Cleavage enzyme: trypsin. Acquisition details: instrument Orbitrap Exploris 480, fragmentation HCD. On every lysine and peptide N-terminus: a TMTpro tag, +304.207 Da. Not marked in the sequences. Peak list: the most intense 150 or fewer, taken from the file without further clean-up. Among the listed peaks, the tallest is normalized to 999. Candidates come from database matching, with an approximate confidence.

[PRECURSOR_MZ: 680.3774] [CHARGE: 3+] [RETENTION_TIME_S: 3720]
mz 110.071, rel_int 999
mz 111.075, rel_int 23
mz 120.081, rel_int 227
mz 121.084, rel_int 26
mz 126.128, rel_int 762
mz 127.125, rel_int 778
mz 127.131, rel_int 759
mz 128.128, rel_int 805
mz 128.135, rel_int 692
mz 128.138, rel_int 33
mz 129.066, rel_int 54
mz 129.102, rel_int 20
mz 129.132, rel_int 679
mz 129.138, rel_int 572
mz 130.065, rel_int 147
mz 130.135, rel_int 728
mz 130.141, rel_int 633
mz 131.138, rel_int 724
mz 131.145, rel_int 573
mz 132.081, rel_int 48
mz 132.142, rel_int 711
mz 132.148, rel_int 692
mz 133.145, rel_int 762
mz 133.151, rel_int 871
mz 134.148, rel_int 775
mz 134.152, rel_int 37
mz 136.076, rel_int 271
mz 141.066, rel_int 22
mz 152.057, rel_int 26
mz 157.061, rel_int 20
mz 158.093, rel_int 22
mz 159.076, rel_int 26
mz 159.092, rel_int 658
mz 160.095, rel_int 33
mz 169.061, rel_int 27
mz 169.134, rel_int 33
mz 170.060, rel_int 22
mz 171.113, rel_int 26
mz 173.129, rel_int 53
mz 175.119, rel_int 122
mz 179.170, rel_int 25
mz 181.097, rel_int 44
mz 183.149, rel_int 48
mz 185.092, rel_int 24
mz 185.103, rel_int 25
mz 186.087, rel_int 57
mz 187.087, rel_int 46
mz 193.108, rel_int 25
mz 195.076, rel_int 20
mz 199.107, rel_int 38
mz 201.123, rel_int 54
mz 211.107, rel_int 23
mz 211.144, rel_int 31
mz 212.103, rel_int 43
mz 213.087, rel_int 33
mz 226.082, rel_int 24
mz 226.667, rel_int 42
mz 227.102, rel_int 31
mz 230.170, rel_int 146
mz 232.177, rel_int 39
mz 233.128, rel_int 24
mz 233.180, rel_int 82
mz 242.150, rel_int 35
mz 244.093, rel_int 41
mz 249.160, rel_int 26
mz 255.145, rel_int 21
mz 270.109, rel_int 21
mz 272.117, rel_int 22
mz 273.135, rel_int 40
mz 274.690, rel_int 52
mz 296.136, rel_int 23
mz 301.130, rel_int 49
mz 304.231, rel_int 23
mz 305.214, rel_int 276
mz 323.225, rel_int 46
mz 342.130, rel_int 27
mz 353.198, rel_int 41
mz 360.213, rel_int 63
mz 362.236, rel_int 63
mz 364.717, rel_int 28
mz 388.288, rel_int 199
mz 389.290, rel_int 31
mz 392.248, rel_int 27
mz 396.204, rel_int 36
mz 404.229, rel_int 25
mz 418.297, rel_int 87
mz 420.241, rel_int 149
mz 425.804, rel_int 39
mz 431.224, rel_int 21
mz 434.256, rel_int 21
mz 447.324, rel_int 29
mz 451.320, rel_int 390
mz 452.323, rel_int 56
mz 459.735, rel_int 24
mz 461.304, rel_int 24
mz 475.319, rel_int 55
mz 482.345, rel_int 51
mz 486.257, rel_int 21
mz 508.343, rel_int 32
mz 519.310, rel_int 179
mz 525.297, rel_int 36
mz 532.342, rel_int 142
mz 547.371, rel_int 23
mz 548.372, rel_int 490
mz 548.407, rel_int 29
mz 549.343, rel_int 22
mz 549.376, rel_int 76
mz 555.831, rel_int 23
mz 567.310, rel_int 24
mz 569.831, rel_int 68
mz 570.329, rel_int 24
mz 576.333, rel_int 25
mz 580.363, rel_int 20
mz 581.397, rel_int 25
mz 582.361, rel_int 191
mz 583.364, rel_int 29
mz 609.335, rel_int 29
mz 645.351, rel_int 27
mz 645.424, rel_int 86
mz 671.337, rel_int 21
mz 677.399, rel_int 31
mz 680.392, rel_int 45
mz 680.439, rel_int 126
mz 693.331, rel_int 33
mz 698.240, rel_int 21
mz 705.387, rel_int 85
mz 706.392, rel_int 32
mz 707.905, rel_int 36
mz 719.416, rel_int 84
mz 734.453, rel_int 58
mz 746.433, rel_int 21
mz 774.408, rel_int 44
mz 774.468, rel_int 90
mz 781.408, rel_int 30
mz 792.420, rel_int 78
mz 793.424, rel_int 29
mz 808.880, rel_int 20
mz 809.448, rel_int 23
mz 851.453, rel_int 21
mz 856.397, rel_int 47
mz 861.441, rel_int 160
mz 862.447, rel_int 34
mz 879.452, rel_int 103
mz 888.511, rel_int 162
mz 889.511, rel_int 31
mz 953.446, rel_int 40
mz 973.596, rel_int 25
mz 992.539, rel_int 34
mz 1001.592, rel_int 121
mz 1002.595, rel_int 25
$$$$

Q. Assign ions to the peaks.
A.
mz,ion
451.320,y1 +K
548.372,y2 +P
274.690,y2 2+
734.453,y3 +W
420.241,b1 +D
519.310,b2 +V
705.387,b3 +W
792.420,b4 +S
879.452,b5 +S
992.539,b6 +I
774.408,b4-H2O
861.441,b5-H2O
392.248,a1
677.399,a3
851.453,a5
159.092,immonium W
305.214,whole tag
126.128,tag reporter
127.125,tag reporter
127.131,tag reporter
128.128,tag reporter
128.135,tag reporter
128.138,tag reporter
129.132,tag reporter
129.138,tag reporter
130.135,tag reporter
130.141,tag reporter
131.138,tag reporter
131.145,tag reporter
132.142,tag reporter
132.148,tag reporter
133.145,tag reporter
133.151,tag reporter
134.148,tag reporter
134.152,tag reporter
160.095,immonium W 13C
452.323,y1 13C
549.376,y2 13C
706.392,b3 13C
793.424,b4 13C
862.447,b5-H2O 13C

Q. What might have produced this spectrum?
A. DVWSSIQGQWPK
Reliability: 99%

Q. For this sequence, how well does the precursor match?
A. The deviation from the calculated m/z of 680.3784 is -1.4 ppm.

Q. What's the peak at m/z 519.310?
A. Assignment for m/z 519.310: b2, i.e. the first 2 residues (DV), charge 1+.

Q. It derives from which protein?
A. AT-rich interactive domain-containing protein 4B (ARID4B, Q4LE39), residues 926 to 937.

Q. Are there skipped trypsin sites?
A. No.